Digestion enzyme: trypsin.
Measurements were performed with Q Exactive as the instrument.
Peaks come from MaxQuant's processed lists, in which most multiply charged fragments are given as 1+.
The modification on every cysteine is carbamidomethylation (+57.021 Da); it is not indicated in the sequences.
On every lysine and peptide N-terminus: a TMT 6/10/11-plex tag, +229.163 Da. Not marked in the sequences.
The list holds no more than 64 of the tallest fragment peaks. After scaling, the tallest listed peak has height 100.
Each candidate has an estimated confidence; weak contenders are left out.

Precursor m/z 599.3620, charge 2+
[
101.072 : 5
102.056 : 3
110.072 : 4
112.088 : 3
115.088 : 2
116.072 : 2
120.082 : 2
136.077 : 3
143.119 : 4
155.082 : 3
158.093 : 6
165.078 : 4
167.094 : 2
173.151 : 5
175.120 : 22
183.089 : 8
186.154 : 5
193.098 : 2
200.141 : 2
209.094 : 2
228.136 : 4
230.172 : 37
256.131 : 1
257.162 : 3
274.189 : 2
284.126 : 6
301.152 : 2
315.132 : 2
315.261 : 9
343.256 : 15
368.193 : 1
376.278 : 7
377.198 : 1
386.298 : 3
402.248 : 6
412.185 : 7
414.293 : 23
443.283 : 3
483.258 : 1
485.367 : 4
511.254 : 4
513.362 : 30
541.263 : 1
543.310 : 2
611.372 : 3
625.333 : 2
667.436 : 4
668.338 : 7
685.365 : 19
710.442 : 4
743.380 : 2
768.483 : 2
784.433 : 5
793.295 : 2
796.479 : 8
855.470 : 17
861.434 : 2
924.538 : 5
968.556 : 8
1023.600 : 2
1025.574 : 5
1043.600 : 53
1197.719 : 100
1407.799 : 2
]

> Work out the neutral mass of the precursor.
1196.709 Da, i.e. (m/z − 1.00728) × 2.

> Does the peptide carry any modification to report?
None.

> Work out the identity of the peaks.
y1 +R 175.120; y2 +V 274.189; y3 +Q 402.248; y6 +PGE 685.365; y7 +V 784.433; y8 +A 855.470; b1 +L 343.256; b2 +A 414.293; b3 +V 513.362; b5 +PG 667.436; b6 +E 796.479; b7 +Q 924.538; b8 +V 1023.600; y1-17 158.093; y2-17 257.162; y6-17 668.338; a1 315.261; a2 386.298; a3 485.367; a6 768.483; p 1197.719; int. PGE 284.126; int. GEQ 315.132; int. PGEQ 412.185; int. PGEQV 511.254; immonium Q 101.072; immonium E 102.056; immonium R-17 112.088; whole tag 230.172

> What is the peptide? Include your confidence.
LAVPGEQVR - 0.99

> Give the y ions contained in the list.
y1, y2, y3, y6, y7 and y8.

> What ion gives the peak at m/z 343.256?
Peak at m/z 343.256, assigned b1: the first residue (L), charge 1+.

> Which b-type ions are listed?
b1, b2, b3, b5, b6, b7 and b8.